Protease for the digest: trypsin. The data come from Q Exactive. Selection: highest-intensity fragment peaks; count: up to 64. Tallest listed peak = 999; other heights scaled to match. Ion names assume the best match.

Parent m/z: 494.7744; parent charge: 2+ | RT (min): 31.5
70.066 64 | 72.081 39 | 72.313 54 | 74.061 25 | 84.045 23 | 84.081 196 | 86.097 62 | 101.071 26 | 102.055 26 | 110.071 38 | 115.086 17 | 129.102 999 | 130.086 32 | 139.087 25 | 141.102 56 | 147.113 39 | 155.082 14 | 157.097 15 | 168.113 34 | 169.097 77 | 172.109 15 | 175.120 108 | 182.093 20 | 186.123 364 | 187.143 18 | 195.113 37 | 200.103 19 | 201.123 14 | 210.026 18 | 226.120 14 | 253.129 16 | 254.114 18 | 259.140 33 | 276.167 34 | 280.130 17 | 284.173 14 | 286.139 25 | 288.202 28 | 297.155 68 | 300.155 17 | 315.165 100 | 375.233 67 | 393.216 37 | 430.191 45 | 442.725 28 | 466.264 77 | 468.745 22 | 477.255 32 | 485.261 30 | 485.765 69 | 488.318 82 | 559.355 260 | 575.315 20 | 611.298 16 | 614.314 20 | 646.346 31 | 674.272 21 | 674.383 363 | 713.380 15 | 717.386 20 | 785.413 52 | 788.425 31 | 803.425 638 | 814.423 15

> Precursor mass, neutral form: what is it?
It comes to 987.534 Da, via (m/z − 1.00728) × 2.

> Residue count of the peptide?
Its length is 9 residues.

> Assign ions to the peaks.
{"175.120": "y1", "276.167": "y2", "375.233": "y3", "488.318": "y4", "559.355": "y5", "674.383": "y6", "803.425": "y7", "466.264": "y8++", "186.123": "b2", "315.165": "b3", "430.191": "b4", "614.314": "b6", "713.380": "b7", "814.423": "b8", "259.140": "y2-NH3", "785.413": "y7-H2O", "393.216": "y7-H2O++", "168.113": "b2-H2O", "169.097": "b2-NH3", "297.155": "b3-H2O", "485.765": "precursor-H2O++", "201.123": "internal VT", "300.155": "internal DAL", "72.081": "immonium V", "74.061": "immonium T", "84.045": "immonium E-H2O", "84.081": "immonium K-NH3", "86.097": "immonium L/I", "102.055": "immonium E"}

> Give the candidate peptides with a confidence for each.
GKEDALVTR
Certainty: 0.99
Competing matches: none

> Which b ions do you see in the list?
b2, b3, b4, b6, b7 and b8.

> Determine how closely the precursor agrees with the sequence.
The mass error is -0.7 ppm, as the calculated m/z is 494.7747.